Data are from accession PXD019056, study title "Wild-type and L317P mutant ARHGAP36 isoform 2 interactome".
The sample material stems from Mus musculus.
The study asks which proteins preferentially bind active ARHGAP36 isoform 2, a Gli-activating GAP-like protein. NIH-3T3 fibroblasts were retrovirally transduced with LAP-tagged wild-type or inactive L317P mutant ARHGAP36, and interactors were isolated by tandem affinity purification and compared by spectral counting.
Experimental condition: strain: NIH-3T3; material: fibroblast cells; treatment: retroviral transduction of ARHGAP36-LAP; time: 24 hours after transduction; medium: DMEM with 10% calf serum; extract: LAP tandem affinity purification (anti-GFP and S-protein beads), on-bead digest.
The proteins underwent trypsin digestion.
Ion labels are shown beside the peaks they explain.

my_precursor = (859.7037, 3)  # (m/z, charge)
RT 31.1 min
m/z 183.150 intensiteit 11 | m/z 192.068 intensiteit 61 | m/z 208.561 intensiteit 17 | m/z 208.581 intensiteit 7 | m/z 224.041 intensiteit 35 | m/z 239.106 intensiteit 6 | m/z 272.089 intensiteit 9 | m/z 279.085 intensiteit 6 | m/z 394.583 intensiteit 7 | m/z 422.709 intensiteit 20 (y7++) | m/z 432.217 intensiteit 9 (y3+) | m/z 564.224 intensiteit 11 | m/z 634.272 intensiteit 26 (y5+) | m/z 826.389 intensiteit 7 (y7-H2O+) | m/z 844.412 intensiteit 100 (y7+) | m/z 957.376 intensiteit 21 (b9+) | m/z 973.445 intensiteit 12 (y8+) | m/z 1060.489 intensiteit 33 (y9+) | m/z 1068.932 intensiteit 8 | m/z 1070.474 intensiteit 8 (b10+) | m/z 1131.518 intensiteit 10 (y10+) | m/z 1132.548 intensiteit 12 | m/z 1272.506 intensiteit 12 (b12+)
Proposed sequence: INHTDSSSDLSDC[Propionamide]ASEPLSDEQR
Reliability: very likely, 90%
Modified residues: propionamide on C13
Molecular formula: C101H161N31O46S
Precursor error: -1.5 ppm
Intensity explained: 58%
Bonds covered: 9 of 22
Protein: Microtubule cross-linking factor 1 (Mtcl1, Q3UHU5)
Measured neutral mass: 2576.089 Da